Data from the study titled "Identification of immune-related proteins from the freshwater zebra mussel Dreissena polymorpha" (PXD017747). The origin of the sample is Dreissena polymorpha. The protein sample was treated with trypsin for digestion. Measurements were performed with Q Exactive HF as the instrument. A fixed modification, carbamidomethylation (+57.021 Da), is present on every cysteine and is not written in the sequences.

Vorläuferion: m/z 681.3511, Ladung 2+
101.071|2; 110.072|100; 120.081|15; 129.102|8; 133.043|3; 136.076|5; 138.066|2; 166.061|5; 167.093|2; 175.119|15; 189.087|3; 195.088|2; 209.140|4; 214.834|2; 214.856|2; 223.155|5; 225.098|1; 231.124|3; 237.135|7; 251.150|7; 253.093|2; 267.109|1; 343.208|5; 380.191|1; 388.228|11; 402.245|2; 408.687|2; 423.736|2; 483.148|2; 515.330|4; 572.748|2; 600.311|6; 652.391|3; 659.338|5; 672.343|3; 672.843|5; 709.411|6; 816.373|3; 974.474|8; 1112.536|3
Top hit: TSFGNVRPDVNR (strong)
Mass error: +2.1 ppm; Bonds covered: 4 of 11; Measured neutral mass: 1360.688 Da; Order not shown by the fragments: T1-S2, F3-R7, P8-D9, V10-N11
Peak assignments:
- 175.119: y1
- 388.228: y3
- 600.311: y5
- 189.087: b2
- 974.474: b9
- 672.343: precursor-H2O++
- 672.843: precursor-NH3++
- 120.081: immonium F